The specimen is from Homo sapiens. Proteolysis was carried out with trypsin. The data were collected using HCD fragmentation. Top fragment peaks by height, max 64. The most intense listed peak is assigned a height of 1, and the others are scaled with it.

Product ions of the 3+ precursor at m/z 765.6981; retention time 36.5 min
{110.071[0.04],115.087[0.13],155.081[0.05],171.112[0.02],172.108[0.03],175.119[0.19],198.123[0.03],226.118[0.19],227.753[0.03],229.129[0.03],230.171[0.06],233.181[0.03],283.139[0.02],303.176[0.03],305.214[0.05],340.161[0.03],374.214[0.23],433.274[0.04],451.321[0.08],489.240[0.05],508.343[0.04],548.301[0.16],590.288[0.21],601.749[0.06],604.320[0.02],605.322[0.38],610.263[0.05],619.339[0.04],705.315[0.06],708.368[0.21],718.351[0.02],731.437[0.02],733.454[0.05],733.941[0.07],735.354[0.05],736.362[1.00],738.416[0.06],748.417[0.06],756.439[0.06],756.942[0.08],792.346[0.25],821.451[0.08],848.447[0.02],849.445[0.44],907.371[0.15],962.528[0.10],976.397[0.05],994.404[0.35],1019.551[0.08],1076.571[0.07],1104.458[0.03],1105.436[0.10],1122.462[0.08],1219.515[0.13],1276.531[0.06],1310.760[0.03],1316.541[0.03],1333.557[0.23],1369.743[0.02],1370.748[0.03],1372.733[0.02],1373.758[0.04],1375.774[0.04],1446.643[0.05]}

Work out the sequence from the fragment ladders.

Given a precursor m/z of 765.6981 and a charge of 3+, the neutral mass equals 2294.072 Da.

The y ladder begins at 19.018 (water plus a proton) and is read from the C-terminus:
y1 175.119: +156.101 = R
y2 303.176: +128.057 = Q
y3 374.214: +71.038 = A
y4 489.240: +115.026 = D
y5 590.288: +101.048 = T
y6 705.315: +115.027 = D
y7 792.346: +87.031 = S
y8 907.371: +115.025 = D
y9 994.404: +87.033 = S
y10 1122.462: +128.058 = Q
y11 1219.515: +97.053 = P
y12 1276.531: +57.016 = G
y13 1333.557: +57.026 = G
y14 1446.643: +113.086 = L/I
From the final y ion to the full peptide (MH+): 848.44 = a gap, not read here

Take a proton (1.007) as the start and read the b series from the N-terminus:
b? 433.274: +432.267 = a gap that fits Q, or A + G, after taking off the terminal +304.21 (order open)
b? 548.301: +115.027 = D
b? 605.322: +57.021 = G
b? 736.362: +131.040 = M
b? 849.445: +113.083 = L/I
b? 962.528: +113.083 = L/I
b? 1019.551: +57.023 = G
b? 1076.571: +57.020 = G

These singly charged ions give only part of the sequence: <gap 432.267>DGMLLGGPQSDSDTDAQR. L stands for leucine or isoleucine, which have the same mass.

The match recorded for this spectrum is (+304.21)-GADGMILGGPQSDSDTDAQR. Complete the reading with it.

Gap 432.267 -> (+304.21)-GA (432.266)
Whole peptide: calculated 2294.077 Da, measured 2294.072.

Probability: 99%
Annotated peaks: 155.081 -> int(GP); 171.112 -> int(LG); 175.119 -> y1; 198.123 -> int(PQ-28); 226.118 -> int(PQ); 283.139 -> int(GPQ); 303.176 -> y2; 305.214 -> intact tag; 340.161 -> int(GGPQ); 374.214 -> y3; 433.274 -> b2; 489.240 -> y4; 548.301 -> b3; 590.288 -> y5; 601.749 -> y11-17^2; 605.322 -> b4; 610.263 -> y11^2; 705.315 -> y6; 708.368 -> a5; 718.351 -> b5-18; 736.362 -> b5; 792.346 -> y7; 821.451 -> a6; 849.445 -> b6; 907.371 -> y8; 962.528 -> b7; 976.397 -> y9-18; 994.404 -> y9; 1019.551 -> b8; 1076.571 -> b9; 1104.458 -> y10-18; 1105.436 -> y10-17; 1122.462 -> y10; 1219.515 -> y11; 1276.531 -> y12; 1316.541 -> y13-17; 1333.557 -> y13; 1446.643 -> y14